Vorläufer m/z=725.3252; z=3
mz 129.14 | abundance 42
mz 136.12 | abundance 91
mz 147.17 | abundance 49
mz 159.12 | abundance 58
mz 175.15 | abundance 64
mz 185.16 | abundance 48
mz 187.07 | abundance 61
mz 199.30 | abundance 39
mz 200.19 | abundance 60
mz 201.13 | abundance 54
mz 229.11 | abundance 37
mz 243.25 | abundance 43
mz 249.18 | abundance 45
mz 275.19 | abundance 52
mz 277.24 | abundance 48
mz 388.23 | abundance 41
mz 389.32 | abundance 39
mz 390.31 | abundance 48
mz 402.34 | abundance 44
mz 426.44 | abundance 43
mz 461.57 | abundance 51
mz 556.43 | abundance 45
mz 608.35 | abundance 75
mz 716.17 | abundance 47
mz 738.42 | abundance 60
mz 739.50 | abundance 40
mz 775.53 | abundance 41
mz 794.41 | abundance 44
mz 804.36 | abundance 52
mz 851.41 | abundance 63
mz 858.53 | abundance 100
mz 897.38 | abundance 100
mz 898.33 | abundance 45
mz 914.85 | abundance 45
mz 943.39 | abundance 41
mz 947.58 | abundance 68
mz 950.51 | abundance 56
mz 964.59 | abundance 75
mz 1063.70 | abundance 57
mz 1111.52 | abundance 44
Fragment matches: y1 (147.17), y6 (608.35), y7 (794.41), y8 (897.38), y10 (1111.52), y10^2 (556.43), y16^2 (858.53), b2 (200.19), b8 (851.41), b8^2 (426.44), b9 (950.51), y1-18 (129.14), Imm-W (159.12), y8 iso1 (898.33)
Rank 1: AQQMHTGPVLDVCWSDDGSK
Conf.: 0.99
Also possible: nothing close
Modified residues: none
Monoisotopic mass: 2172.9568 Da
Error: -1.4 ppm
Explained intensity: 38%
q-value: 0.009
Order not fixed by the main ion series: A1-Q2, Q3-M4, H5-P8, D11-V12, S15-S19

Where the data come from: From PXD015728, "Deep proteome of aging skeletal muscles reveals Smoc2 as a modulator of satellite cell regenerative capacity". Taxonomy: Homo sapiens. The peptides come from proteins digested with trypsin. The mass spectrometer was Orbitrap Fusion Lumos. MS2 resolution: low (0.5 m/z tolerance).